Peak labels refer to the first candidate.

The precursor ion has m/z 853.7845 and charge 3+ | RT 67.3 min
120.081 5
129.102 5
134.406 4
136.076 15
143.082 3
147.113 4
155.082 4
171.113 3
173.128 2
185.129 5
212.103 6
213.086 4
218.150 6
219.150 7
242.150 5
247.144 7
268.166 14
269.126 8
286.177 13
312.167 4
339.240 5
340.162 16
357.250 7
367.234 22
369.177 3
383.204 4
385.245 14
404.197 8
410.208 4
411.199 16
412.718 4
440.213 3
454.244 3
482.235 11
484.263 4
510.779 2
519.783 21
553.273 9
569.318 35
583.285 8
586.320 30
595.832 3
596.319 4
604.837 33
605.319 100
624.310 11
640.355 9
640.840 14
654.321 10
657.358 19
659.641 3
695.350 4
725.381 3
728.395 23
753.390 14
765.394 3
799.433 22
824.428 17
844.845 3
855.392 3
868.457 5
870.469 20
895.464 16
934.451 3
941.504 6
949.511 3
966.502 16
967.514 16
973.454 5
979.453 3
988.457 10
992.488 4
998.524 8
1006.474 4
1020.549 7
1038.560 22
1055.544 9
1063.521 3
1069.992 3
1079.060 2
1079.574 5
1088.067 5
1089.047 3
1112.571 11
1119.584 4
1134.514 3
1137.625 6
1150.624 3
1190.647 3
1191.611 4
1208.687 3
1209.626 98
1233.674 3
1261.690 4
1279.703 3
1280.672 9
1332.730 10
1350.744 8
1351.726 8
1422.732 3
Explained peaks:
mz,ion
605.32,y15(2+)
1209.63,y15
586.32,y6
728.40,y8
1038.56,b13
799.43,y9
367.23,b4-H2O
870.47,y10
657.36,y7
340.16,int PGGGA
411.20,int PGGGAA
967.51,b12
640.84,y16(2+)
385.25,b4
268.17,b3-H2O
286.18,b3
1112.57,y14
1332.73,b17-H2O
1280.67,y16
1055.54,y13
269.13,int PGGG
998.52,y12
1350.74,b17
357.25,a4
1020.55,b13-H2O
212.10,int PGG
218.15,y2
1137.63,b14
941.50,y11
1088.07,y28(2+)
129.10,y1-H2O
868.46,b11
185.13,b2
242.15,int AVA
147.11,y1
1261.69,b16-H2O
1191.61,y15-H2O
155.08,int PG
949.51,b12-H2O
171.11,int AV
1279.70,b16
1422.73,y18
143.08,int AA
1190.65,b15-H2O
440.21,int PAAEA
369.18,int PAAE
1079.06,y28-H2O(2+)
Proposed sequence: LATVPSGGGGAVAVAAAPGGGAAAAAPAAEAK - fairly confident, 90%
Mass error: -5.3 ppm
Measured neutral mass: 2558.332 Da
Order not fixed by the main ion series: L1-A2, P5-A11, P27-E30

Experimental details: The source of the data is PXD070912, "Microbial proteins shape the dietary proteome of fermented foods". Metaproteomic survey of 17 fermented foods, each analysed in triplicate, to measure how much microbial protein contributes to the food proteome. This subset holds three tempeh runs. Sample conditions: material: tempeh; extract: SDS lysate, S-Trap tryptic peptides. Digestion of the proteins employed trypsin. Fragment spectra were generated by HCD and measured on Orbitrap Exploris 480.